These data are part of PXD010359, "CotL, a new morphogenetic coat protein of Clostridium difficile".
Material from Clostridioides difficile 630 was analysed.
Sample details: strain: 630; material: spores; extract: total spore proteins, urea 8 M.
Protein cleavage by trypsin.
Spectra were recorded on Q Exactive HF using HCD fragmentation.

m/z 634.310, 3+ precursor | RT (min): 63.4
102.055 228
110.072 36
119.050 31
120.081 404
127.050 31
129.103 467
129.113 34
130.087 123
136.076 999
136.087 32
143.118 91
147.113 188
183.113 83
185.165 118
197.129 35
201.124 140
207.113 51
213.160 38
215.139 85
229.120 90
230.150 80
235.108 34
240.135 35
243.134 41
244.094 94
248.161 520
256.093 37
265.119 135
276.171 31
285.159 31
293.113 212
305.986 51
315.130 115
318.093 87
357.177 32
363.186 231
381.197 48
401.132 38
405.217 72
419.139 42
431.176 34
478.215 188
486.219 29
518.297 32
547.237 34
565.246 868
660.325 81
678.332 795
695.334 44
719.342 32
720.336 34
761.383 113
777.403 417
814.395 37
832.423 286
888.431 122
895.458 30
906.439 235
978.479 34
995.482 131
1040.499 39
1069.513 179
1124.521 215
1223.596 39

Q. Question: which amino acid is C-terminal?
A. Lysine, i.e. K.

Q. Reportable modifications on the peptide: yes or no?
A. Modifications to report: none.

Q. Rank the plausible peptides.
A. FKEINEAYEVLSDDTK (confident)

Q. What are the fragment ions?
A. 136.076 imm. Y | 565.246 y5 | 678.332 y6 | 248.161 y2 | 129.103 y1-18 | 777.403 y7 | 120.081 imm. F | 832.423 b7 | 906.439 y8 | 363.186 y3 | 102.055 imm. E | 1124.521 b9 | 293.113 internal YE | 478.215 y4 | 147.113 y1 | 1069.513 y9 | 201.124 internal LS | 265.119 internal YE-28 | 995.482 b8 | 130.087 y1-17 | 888.431 y8-18 | 185.165 internal VL-28 | 315.130 internal NEA | 761.383 b6 | 244.094 internal NE | 229.120 internal EV | 318.093 internal SDD | 215.139 internal EI-28 | 183.113 internal LS-18 | 660.325 y6-18 | 230.150 y2-18 | 405.217 b3 | 207.113 internal AY-28 | 381.197 b6(2+) | 419.139 internal SDDT | 243.134 internal EI | 1223.596 b10 | 213.160 internal VL | 547.237 y5-18 | 431.176 internal LSDD | 235.108 internal AY | 518.297 b4 | 357.177 internal EIN | 276.171 b2 | 486.219 internal EINE

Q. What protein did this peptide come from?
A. Chaperone protein DnaJ (dnaJ, Q182E7), residues 48 to 63.

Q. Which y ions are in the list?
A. y1, y2, y3, y4, y5, y6, y7, y8 and y9.